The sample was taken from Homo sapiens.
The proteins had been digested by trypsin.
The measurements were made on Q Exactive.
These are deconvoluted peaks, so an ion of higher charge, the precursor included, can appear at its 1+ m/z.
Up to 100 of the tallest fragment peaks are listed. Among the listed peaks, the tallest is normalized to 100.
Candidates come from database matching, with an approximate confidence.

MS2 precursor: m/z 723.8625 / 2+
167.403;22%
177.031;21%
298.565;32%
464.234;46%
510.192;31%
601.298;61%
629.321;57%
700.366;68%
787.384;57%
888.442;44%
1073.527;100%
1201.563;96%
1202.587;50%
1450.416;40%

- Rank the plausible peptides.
  RLETEASTGQQLN
Probability: 99%

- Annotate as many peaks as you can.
  1073.527  b10
1201.563  b11
700.366  b6
601.298  b11^2
787.384  b7
629.321  b5
464.234  b9-H2O^2
888.442  b8

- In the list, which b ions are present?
  b5, b6, b7, b8, b10 and b11.

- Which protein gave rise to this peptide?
  Mini-chromosome maintenance complex-binding protein (MCMBP, Q9BTE3), residues 205 to 217.

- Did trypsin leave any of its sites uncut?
  1; cleavage was missed after R1.

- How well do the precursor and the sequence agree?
  Theory gives m/z 723.8628; the error is then -0.4 ppm.